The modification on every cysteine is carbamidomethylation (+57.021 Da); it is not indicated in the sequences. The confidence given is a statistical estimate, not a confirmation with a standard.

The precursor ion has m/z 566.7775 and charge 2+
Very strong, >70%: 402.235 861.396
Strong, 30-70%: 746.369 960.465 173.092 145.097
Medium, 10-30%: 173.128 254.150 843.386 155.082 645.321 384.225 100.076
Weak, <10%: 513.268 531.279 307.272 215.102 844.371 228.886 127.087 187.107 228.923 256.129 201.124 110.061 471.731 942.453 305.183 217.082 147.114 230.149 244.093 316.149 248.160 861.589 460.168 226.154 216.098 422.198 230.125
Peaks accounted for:
mz,ion
147.114,y1 +K
248.160,y2 +T
305.183,y3 +G
402.235,y4 +P
531.279,y5 +E
645.321,y6 +N
746.369,y7 +T
861.396,y8 +D
960.465,y9 +V
173.092,b2 +AT
230.149,y2-H2O
384.225,y4-H2O
513.268,y5-H2O
843.386,y8-H2O
844.371,y8-NH3
422.198,y8-H2O 2+
942.453,y9-H2O
471.731,y9-H2O 2+
155.082,b2-H2O
254.150,b3-H2O
145.097,a2
173.128,internal-TV-CO
187.107,internal-VD-CO
201.124,internal-TV
215.102,internal-VD
216.098,internal-TN
217.082,internal-DT
244.093,internal-NE
256.129,internal-PGT
316.149,internal-TVD
460.168,internal-DTNE
Potential peptides: {"ATVDTNEPGTK": "very strong"}
Modifications: none
Chemical formula: C46H77N13O20
Monoisotopic mass: 1131.5408 Da
Mass error: -0.3 ppm
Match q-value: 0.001
Precursor neutral mass: 1131.540 Da
Order taken from the database: A1-T2

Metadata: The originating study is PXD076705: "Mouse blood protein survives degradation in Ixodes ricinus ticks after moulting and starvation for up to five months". Origin (species): Ixodes ricinus. Recorded for this sample: material: whole tick protein extract (pooled ticks). The digest was prepared with trypsin. Recorded with HCD fragmentation (instrument: Q Exactive HF).